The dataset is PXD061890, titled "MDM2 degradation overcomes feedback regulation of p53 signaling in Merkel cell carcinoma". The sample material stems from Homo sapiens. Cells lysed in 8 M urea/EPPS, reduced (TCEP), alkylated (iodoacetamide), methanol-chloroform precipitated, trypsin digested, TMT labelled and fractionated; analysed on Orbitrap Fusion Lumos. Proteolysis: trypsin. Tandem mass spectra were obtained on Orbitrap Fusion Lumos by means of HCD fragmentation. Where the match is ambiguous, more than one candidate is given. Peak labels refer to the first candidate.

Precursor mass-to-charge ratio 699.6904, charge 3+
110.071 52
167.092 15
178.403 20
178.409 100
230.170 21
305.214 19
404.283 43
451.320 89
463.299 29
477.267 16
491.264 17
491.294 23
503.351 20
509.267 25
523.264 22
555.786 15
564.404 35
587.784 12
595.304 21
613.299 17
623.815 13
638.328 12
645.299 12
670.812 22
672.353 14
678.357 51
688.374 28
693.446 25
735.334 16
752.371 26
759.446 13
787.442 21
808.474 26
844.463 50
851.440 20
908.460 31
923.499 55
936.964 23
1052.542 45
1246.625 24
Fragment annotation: 451.320: y1+, 923.499: y5+, 110.071: H immonium, 678.357: p-CH4SO+++, 844.463: b5-CH4SO+, 1052.542: y6+, 564.404: y2+, 908.460: b5+, 463.299: a1+, 688.374: b3-CH4SO+, 752.371: b3+, 808.474: y4+, 693.446: y3+, 1246.625: y8+, 491.294: b1+, 523.264: b6++, 595.304: y7++, 787.442: b4-CH4SO+, 851.440: b4+, 305.214: intact tag, 623.815: y8++, 638.328: b2+, 645.299: b8++, 587.784: b7++
Candidate sequences: {"[+304.2071]-WM[+15.9949]NVGHEDDELK[+304.2071]": "99%"}
Modifications: a TMTpro tag on the N-terminus, oxidation on M2 and a TMTpro tag on K12
Theoretical neutral mass: 2096.0494 Da
Error: -0.0 ppm
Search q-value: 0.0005
Protein's organism: Homo sapiens